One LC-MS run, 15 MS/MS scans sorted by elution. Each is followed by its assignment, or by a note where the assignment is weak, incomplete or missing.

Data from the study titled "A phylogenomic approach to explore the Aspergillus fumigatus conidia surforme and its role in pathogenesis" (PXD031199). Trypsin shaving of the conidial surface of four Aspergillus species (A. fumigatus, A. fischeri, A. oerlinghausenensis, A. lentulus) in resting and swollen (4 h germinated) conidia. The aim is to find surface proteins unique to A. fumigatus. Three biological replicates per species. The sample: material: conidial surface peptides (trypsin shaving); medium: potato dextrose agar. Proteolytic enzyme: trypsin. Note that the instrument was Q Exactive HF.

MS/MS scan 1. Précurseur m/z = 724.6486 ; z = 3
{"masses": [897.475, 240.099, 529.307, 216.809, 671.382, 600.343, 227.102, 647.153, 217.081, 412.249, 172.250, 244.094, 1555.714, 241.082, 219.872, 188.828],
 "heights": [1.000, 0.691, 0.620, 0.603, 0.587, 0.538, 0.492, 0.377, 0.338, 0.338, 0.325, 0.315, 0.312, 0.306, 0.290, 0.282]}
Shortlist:
* GSEQEEQDEQDPEAAPERK (confidence 0.60)
Peak identities:
m/z 529.307: y4
m/z 600.343: y5
m/z 671.382: y6
m/z 897.475: y8

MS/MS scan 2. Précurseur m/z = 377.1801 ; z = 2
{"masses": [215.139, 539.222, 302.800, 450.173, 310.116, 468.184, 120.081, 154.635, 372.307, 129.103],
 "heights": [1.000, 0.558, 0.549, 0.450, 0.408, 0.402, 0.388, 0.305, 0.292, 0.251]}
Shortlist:
* DGHSAAPV (confidence 0.75)
Peak identities:
m/z 215.139: y2
m/z 310.116: b3
m/z 468.184: b5
m/z 539.222: b6
m/z 450.173: b5-H2O

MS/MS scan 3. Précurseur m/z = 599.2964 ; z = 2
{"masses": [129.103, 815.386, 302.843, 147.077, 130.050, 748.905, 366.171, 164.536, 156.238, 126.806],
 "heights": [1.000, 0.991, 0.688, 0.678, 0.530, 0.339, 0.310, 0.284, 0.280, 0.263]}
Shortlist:
* KGDATNLDHVQ (confidence 0.60)
Peak identities:
m/z 147.077: y1
m/z 815.386: b8
m/z 130.050: y1-NH3
m/z 366.171: y3-NH3

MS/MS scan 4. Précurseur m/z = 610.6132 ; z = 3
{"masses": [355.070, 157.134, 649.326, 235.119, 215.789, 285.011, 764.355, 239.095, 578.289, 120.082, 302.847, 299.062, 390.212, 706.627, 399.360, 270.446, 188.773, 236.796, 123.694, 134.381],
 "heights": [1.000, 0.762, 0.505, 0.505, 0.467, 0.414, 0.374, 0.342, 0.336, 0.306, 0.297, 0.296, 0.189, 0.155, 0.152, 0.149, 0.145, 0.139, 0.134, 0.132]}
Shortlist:
* ALPHHM[Oxidation]ESFDASTQSR (confidence 0.90)
Precursor mass error: +0.8 ppm | Order taken from the database: A1-F9, S12-T13, Q14-R16
Peak identities:
m/z 390.212: y3
m/z 578.289: y5
m/z 649.326: y6
m/z 764.355: y7
m/z 157.134: a2
m/z 120.082: F immonium

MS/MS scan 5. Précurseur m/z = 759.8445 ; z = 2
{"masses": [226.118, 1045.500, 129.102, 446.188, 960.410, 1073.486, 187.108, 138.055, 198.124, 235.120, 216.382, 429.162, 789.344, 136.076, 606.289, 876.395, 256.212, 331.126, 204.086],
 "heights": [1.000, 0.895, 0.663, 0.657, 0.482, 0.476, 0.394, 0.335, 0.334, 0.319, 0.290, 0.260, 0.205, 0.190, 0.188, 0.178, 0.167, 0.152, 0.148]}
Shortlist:
* PRGAEYDNGIPQSD (confidence 0.60)
Peak identities:
m/z 446.188: y4
m/z 789.344: b7
m/z 960.410: b9
m/z 1073.486: b10
m/z 331.126: y3-H2O
m/z 429.162: y4-NH3
m/z 1045.500: a10
m/z 136.076: Y immonium

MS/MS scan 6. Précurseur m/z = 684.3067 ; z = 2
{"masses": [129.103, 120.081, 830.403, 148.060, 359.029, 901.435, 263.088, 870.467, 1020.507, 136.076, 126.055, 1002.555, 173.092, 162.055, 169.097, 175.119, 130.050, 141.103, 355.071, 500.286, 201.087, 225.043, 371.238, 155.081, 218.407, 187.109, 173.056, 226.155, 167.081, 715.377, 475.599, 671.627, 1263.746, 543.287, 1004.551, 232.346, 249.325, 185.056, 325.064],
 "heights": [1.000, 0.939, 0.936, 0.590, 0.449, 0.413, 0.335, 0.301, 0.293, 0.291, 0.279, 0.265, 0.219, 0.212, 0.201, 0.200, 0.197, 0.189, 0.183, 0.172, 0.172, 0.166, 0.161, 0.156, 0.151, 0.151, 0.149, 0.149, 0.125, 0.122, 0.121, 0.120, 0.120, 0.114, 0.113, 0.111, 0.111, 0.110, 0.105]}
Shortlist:
* RTIEQSDAFGDE (confidence 0.99)
Precursor mass error: -0.9 ppm | Order taken from the database: R1-I3, Q5-S6, F9-G10
Peak identities:
m/z 148.060: y1
m/z 263.088: y2
m/z 371.238: b3
m/z 500.286: b4
m/z 715.377: b6
m/z 830.403: b7
m/z 901.435: b8
m/z 130.050: y1-H2O
m/z 120.081: F immonium

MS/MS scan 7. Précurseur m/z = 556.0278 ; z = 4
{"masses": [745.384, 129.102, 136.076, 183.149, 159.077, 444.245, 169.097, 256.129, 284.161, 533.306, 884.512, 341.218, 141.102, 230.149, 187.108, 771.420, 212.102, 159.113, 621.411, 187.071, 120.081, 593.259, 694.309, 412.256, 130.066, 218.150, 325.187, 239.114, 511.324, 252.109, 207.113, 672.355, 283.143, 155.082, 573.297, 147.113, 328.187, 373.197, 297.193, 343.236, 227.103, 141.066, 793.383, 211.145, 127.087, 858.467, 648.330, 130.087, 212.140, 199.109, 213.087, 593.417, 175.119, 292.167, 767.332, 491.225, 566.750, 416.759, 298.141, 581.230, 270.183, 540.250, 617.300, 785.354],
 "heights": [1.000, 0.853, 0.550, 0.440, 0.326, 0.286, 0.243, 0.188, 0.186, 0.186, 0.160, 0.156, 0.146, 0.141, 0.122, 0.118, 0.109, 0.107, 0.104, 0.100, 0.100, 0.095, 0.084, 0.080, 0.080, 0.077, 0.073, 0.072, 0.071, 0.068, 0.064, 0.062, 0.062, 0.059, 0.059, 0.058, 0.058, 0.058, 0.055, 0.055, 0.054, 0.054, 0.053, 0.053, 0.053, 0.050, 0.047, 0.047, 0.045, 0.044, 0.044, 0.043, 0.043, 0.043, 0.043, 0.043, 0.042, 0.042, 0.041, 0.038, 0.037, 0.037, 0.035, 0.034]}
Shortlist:
* DAYKDTHSVDVDNHIVKPAP (confidence 0.90)
Precursor mass error: +0.4 ppm | Order taken from the database: D1-A2, Y3-D5, H7-D10, V11-I15, A19-P20
Peak identities:
m/z 187.108: y2
m/z 284.161: y3
m/z 412.256: y4
m/z 511.324: y5
m/z 187.071: b2
m/z 593.259: b5
m/z 694.309: b6
m/z 566.750: b10²⁺
m/z 169.097: y2-H2O
m/z 159.077: a2
m/z 297.193: KPA internal
m/z 136.076: Y immonium

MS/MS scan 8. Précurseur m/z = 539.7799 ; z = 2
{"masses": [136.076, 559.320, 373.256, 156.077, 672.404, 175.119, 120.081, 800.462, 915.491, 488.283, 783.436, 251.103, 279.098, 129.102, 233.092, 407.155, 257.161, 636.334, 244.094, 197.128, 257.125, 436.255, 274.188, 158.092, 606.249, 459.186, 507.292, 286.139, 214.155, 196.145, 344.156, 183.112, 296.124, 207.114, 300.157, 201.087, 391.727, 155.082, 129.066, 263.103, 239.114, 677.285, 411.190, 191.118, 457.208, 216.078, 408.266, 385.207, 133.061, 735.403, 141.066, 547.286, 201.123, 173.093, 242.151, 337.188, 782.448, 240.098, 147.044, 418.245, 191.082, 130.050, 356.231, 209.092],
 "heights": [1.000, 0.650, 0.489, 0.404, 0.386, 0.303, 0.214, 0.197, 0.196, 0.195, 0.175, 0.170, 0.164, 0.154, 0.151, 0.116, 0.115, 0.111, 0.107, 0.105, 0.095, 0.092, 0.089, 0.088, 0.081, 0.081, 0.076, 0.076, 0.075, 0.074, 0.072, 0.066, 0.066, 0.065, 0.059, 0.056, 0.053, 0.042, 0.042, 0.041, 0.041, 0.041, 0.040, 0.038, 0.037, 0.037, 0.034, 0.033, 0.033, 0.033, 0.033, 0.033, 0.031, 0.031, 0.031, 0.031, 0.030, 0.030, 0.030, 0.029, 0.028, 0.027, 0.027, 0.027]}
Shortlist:
* YDQIADVVR (confidence 0.99)
Precursor mass error: -0.2 ppm | Order taken from the database: none
Peak identities:
m/z 175.119: y1
m/z 274.188: y2
m/z 373.256: y3
m/z 488.283: y4
m/z 559.320: y5
m/z 672.404: y6
m/z 800.462: y7
m/z 915.491: y8
m/z 279.098: b2
m/z 407.155: b3
m/z 158.092: y1-NH3
m/z 257.161: y2-NH3
m/z 356.231: y3-NH3
m/z 782.448: y7-H2O
m/z 783.436: y7-NH3
m/z 391.727: y7-H2O²⁺
m/z 251.103: a2
m/z 214.155: QI-CO internal
m/z 242.151: QI internal
m/z 244.094: DQ internal
m/z 286.139: ADV internal
m/z 300.157: IAD internal
m/z 385.207: ADVV internal
m/z 136.076: Y immonium

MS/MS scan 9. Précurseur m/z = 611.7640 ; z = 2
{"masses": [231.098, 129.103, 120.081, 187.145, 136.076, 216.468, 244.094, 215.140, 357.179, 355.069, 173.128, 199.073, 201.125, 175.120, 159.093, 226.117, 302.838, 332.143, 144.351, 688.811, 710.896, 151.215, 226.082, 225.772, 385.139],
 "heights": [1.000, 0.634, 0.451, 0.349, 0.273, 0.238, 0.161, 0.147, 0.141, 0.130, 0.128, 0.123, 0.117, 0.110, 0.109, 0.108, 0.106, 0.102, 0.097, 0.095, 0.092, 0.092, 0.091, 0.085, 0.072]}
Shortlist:
* ENLAGSDGFTPD (confidence 0.70)
Peak identities:
m/z 231.098: y2
m/z 332.143: y3
m/z 244.094: b2
m/z 357.179: b3
m/z 226.082: b2-H2O
m/z 120.081: F immonium

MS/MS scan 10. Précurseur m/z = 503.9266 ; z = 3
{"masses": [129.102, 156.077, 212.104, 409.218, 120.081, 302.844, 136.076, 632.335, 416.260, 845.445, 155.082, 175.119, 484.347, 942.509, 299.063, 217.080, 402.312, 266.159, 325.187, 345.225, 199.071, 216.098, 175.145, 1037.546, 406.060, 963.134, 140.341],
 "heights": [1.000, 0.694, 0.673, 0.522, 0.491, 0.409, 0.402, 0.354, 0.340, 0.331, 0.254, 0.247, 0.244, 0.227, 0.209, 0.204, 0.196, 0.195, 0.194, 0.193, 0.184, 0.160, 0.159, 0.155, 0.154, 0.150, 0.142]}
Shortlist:
* NEPNIPGGVSEAGLR (confidence 0.90)
Precursor mass error: -0.2 ppm | Order taken from the database: N1-I5, G7-V9, S10-E11, G13-L14
Peak identities:
m/z 175.119: y1
m/z 345.225: y3
m/z 416.260: y4
m/z 632.335: y6
m/z 845.445: y9
m/z 942.509: y10
m/z 216.098: a2
m/z 212.104: PGG internal
m/z 325.187: PNI internal

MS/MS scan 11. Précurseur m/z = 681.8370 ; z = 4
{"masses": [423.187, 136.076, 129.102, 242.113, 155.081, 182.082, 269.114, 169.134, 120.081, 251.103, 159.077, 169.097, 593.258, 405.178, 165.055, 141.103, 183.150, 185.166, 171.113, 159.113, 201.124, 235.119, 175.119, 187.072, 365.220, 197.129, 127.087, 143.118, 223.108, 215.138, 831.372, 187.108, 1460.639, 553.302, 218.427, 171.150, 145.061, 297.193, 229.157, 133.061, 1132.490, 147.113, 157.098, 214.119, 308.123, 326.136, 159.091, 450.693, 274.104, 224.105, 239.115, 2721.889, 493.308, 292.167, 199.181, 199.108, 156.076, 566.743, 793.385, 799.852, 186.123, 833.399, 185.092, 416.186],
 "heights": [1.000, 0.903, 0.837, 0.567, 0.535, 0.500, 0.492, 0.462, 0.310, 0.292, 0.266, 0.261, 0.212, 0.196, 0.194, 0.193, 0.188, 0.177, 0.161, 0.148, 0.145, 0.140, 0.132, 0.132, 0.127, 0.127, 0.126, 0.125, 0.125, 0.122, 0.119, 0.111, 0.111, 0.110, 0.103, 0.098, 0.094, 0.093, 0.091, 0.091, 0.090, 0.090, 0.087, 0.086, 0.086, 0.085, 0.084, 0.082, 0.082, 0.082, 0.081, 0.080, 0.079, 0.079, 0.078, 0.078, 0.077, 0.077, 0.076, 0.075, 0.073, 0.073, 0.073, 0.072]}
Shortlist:
* DAYKDTHSVDVDNHIVKPAPVPGSY (confidence 0.90)
Precursor mass error: -0.1 ppm | Order taken from the database: D1-A2, Y3-D5, T6-H7, S8-D10, V11-N13, H14-V21
Peak identities:
m/z 182.082: y1
m/z 269.114: y2
m/z 326.136: y3
m/z 423.187: y4
m/z 187.072: b2
m/z 593.258: b5
m/z 831.372: b7
m/z 416.186: b7²⁺
m/z 1132.490: b10
m/z 1460.639: b13
m/z 251.103: y2-H2O
m/z 308.123: y3-H2O
m/z 405.178: y4-H2O
m/z 450.693: b8-H2O²⁺
m/z 159.077: a2
m/z 224.105: PGS-H2O internal
m/z 242.113: PGS internal
m/z 297.193: KPA internal
m/z 365.220: PAPV internal
m/z 136.076: Y immonium

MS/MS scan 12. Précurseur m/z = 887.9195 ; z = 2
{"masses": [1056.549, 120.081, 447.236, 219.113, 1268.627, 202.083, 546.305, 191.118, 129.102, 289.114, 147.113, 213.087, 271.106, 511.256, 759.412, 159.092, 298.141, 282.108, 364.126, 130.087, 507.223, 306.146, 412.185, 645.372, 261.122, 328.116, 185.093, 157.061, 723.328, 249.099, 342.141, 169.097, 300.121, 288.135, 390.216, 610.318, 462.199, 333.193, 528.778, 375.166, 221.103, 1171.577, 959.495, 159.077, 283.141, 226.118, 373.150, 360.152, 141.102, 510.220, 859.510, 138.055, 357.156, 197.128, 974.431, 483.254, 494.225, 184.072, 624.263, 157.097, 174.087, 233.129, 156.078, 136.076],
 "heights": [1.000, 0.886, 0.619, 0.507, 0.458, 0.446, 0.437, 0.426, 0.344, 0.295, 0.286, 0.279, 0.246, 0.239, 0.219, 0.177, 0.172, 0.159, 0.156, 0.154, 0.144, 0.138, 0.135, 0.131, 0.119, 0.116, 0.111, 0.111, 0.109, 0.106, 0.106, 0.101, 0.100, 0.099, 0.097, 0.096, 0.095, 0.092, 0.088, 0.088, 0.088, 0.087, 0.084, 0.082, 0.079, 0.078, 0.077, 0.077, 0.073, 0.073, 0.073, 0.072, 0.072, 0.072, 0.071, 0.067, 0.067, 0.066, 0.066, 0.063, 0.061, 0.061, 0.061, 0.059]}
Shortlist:
* FASNSPDPAENVVGGWK (confidence 0.99)
Precursor mass error: -4.4 ppm | Order taken from the database: F1-A2, N4-S5, A9-E10
Peak identities:
m/z 147.113: y1
m/z 333.193: y2
m/z 390.216: y3
m/z 447.236: y4
m/z 546.305: y5
m/z 645.372: y6
m/z 759.412: y7
m/z 959.495: y9
m/z 1056.549: y10
m/z 528.778: y10²⁺
m/z 1171.577: y11
m/z 1268.627: y12
m/z 219.113: b2
m/z 306.146: b3
m/z 507.223: b5
m/z 129.102: y1-H2O
m/z 130.087: y1-NH3
m/z 288.135: b3-H2O
m/z 191.118: a2
m/z 141.102: PA-CO internal
m/z 157.097: VG internal
m/z 159.077: AS internal
m/z 169.097: PA internal
m/z 174.087: SN-CO internal
m/z 184.072: SN-H2O internal
m/z 185.093: SP internal
m/z 202.083: SN internal
m/z 213.087: PD internal
m/z 271.106: SNS-H2O internal
m/z 282.108: SPD-H2O internal
m/z 289.114: SNS internal
m/z 298.141: PAE internal
m/z 300.121: SPD internal
m/z 360.152: ASNS internal
m/z 412.185: PAEN internal
m/z 510.220: PDPAE internal
m/z 511.256: PAENV internal
m/z 610.318: PAENVV internal
m/z 624.263: PDPAEN internal
m/z 120.081: F immonium
m/z 159.092: W immonium

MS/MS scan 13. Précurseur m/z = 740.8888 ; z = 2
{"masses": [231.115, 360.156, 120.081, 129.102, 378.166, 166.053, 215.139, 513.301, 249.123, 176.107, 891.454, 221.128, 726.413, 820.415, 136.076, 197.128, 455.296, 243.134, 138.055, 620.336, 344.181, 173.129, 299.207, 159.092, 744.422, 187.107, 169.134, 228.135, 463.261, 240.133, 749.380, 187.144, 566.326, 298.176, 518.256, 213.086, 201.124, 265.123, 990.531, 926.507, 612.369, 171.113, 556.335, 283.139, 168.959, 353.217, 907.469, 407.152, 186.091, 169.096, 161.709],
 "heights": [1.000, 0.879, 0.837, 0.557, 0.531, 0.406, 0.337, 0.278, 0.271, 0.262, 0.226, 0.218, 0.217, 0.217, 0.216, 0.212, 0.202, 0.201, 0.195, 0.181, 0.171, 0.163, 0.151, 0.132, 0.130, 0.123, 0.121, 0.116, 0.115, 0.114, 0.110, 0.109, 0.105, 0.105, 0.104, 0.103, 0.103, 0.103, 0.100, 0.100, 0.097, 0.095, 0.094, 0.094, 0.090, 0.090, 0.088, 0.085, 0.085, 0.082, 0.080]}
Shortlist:
* FTEIVAAEKLGGVM[Oxidation] (confidence 0.99)
Precursor mass error: -0.9 ppm | Order taken from the database: F1-T2, K9-G12
Peak identities:
m/z 166.053: y1
m/z 265.123: y2
m/z 620.336: y6
m/z 749.380: y7
m/z 820.415: y8
m/z 891.454: y9
m/z 990.531: y10
m/z 249.123: b2
m/z 378.166: b3
m/z 201.124: y2-CH4SO
m/z 231.115: b2-H2O
m/z 360.156: b3-H2O
m/z 221.128: a2
m/z 171.113: VA internal
m/z 215.139: EI-CO internal
m/z 228.135: LGG internal
m/z 243.134: EI internal
m/z 299.207: KLG internal
m/z 344.181: TEI internal
m/z 120.081: F immonium

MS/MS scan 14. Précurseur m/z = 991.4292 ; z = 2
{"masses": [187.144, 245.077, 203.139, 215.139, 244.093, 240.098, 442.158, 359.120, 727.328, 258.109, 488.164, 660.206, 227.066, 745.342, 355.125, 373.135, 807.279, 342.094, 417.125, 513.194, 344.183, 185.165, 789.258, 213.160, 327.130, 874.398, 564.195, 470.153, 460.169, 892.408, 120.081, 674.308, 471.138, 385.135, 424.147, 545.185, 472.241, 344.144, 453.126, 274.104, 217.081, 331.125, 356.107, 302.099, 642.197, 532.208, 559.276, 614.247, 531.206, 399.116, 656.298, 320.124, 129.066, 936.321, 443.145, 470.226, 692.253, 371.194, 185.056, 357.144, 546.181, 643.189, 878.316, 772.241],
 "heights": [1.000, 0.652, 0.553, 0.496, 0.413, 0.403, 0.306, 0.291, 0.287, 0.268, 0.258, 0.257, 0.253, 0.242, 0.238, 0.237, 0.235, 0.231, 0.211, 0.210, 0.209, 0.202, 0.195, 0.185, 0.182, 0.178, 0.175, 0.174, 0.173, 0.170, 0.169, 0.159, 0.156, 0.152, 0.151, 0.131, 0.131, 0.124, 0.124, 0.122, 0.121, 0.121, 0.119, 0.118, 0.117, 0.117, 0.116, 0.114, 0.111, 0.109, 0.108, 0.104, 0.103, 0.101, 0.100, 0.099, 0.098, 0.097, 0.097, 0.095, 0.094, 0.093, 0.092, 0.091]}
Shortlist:
* TIEQSDAFGDEDQDEVLA (confidence 0.90)
Precursor mass error: +0.1 ppm | Order taken from the database: T1-I2, G9-V16, L17-A18
Peak identities:
m/z 203.139: y2
m/z 215.139: b2
m/z 344.183: b3
m/z 472.241: b4
m/z 559.276: b5
m/z 674.308: b6
m/z 745.342: b7
m/z 892.408: b8
m/z 656.298: b6-H2O
m/z 727.328: b7-H2O
m/z 874.398: b8-H2O
m/z 187.144: a2
m/z 274.104: SDA internal
m/z 302.099: GDE internal
m/z 320.124: FGD internal
m/z 331.125: QSD internal
m/z 344.144: DEV internal
m/z 355.125: EDQ-H2O internal
m/z 359.120: DQD internal
m/z 371.194: IEQ internal
m/z 373.135: EDQ internal
m/z 417.125: GDED internal
m/z 460.169: EQSD internal
m/z 488.164: DEDQ internal
m/z 120.081: F immonium

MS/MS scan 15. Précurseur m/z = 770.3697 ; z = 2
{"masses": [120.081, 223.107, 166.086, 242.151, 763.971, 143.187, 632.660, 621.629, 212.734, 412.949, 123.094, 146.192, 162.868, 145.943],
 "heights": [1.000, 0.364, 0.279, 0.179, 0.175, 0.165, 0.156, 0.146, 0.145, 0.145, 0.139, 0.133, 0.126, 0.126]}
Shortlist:
* QINPDTSVFLSDGF (confidence 0.60)
Peak identities:
m/z 166.086: y1
m/z 223.107: y2
m/z 242.151: b2
m/z 120.081: F immonium